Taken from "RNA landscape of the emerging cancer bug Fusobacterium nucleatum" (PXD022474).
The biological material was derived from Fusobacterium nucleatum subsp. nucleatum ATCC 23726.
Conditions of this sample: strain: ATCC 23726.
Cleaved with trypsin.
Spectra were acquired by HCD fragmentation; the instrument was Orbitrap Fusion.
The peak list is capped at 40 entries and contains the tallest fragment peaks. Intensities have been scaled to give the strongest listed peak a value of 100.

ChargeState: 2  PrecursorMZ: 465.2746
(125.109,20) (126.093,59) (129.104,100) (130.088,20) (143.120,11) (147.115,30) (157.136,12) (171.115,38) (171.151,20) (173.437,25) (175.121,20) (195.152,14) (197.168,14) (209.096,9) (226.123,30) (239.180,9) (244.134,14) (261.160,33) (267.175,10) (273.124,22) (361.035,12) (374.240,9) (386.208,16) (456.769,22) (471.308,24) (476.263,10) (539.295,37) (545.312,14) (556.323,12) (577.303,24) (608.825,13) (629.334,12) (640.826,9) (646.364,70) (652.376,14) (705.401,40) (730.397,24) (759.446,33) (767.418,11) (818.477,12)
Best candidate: [+42.0106]-KLTGNLNK [strong]
Backbone bonds with an ion: 5 of 7
Protein: Protein RecA (recA, Q8RFY0)
Protein positions: 191-198
Species: Fusobacterium nucleatum
Precursor neutral mass: 928.535 Da
Stretches of unproven order: G4-L6
Peak labels:
  129.10 y(1)-H2O
  130.09 y(1)-NH3
  143.12 a(1)
  147.12 y(1)
  171.12 b(1)
  244.13 y(2)-NH3
  261.16 y(2)
  267.18 b(2)-NH3
  273.12 int TGN
  386.21 int LTGN
  456.77 precursor-NH3++
  539.30 b(5)-NH3
  545.31 y(5)
  629.33 y(6)-NH3
  646.36 y(6)
  652.38 b(6)-NH3
  759.45 y(7)